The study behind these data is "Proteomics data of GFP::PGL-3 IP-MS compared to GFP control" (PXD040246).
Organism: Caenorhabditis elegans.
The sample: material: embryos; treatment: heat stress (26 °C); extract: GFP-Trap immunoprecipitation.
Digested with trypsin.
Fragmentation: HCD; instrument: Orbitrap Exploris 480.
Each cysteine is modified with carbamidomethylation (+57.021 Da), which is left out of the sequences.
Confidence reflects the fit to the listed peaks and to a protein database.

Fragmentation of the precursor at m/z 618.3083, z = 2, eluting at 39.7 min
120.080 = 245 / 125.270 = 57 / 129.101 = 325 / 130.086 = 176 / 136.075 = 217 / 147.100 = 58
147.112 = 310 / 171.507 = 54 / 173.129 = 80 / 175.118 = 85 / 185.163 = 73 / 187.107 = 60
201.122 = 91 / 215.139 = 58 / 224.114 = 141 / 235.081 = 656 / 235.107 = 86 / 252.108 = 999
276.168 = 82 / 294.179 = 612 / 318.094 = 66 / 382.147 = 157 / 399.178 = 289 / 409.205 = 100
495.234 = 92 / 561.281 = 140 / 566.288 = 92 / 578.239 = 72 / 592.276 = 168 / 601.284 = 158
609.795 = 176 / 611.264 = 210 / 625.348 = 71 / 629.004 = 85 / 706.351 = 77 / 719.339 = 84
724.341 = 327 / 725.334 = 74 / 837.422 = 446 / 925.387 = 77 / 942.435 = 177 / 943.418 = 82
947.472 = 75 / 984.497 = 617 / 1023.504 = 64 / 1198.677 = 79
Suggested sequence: NHFLLSDDFK
How sure: 99%
Mods: none; Theoretical neutral mass: 1234.5982 Da; Precursor error: +3.1 ppm; Bond coverage: 8 of 9; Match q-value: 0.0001; Source protein: Conserved Edge Expressed protein (cee-1, Q19824); Neutral mass: 1234.602 Da; Order not fixed by the main ion series: S6-D7
Annotation: 147.112 -> y1 +K | 294.179 -> y2 +F | 409.205 -> y3 +D | 611.264 -> y5 +SD | 724.341 -> y6 +L | 984.497 -> y8 +FL | 561.281 -> y9²⁺ +H | 252.108 -> b2 +NH | 399.178 -> b3 +F | 625.348 -> b5 +LL | 942.435 -> b8 +SDD | 129.101 -> y1-H2O | 130.086 -> y1-NH3 | 276.168 -> y2-H2O | 235.081 -> b2-NH3 | 382.147 -> b3-NH3 | 495.234 -> b4-NH3 | 224.114 -> a2 | 609.795 -> precursor-NH3²⁺ | 173.129 -> int(LS-CO) | 201.122 -> int(LS) | 318.094 -> int(SDD) | 120.080 -> F immonium